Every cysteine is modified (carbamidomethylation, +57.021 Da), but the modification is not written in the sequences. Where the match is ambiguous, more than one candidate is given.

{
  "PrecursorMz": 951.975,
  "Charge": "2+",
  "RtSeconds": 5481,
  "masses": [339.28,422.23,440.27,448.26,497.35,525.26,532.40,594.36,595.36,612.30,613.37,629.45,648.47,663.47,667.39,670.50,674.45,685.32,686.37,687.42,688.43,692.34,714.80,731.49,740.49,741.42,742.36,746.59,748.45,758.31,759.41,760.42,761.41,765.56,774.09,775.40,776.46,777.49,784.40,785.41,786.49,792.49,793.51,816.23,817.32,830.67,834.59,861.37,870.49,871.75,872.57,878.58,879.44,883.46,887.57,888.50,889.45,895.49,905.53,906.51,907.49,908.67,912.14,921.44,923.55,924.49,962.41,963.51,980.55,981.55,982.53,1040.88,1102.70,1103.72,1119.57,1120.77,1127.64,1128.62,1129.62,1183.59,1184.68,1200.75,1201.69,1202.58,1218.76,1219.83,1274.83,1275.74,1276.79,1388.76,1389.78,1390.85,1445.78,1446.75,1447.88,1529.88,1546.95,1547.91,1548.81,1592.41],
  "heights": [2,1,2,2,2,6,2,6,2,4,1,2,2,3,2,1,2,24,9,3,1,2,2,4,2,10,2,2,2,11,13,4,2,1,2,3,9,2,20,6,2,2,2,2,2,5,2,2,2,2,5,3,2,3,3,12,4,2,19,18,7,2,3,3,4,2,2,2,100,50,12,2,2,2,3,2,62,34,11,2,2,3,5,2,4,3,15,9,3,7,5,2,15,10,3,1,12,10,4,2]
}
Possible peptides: {"AATITGNFFPVVCGSSFK": 0.99}
Chemical formula: C87H131N21O25S | Backbone bonds with an ion: 11 of 17 | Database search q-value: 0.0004 | Protein match: Elongation factor G (fusA, Q601W8) | Protein positions: 246-263 | Species: Mesomycoplasma hyopneumoniae | Measured neutral mass: 1901.935 Da | Order not shown by the fragments: A1-T3, G14-K18
Interpreted peaks: 525.26: y5; 685.32: y6; 784.40: y7; 883.46: y8; 980.55: y9; 1127.64: y10; 1274.83: y11; 1388.76: y12; 1445.78: y13; 1546.95: y14; 774.09: y14 2+; 830.67: y15 2+; 629.45: b7; 776.46: b8; 923.55: b9; 1119.57: b11; 1218.76: b12; 612.30: b7-NH3; 759.41: b8-NH3; 905.53: b9-H2O; 1102.70: b11-NH3; 1200.75: b12-H2O; 1201.69: b12-NH3; 613.37: b7-NH3 13C; 686.37: y6 13C; 760.42: b8-NH3 13C; 777.49: b8 13C; 785.41: y7 13C; 924.49: b9 13C; 981.55: y9 13C; 1103.72: b11-NH3 13C; 1120.77: b11 13C; 1128.62: y10 13C; 1202.58: b12-NH3 13C; 1219.83: b12 13C; 1275.74: y11 13C; 1389.78: y12 13C; 1446.75: y13 13C; 1547.91: y14 13C

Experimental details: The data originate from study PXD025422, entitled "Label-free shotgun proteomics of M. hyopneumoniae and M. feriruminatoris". Organisms in this study: Mesomycoplasma hyopneumoniae 232 and Mycoplasma feriruminatoris. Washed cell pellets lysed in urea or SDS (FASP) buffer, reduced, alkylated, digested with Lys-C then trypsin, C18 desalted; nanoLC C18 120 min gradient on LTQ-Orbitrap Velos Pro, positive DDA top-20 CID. The sample: strain: 232; material: cells; medium: Hayflick medium without glucose with 0.5% sodium pyruvate; time: 48 h growth. Peptides were produced with trypsin as the protease. For these measurements the instrument was LTQ Orbitrap Velos and fragmentation was done by CID. Expect fragment mass errors of up to 0.5 m/z.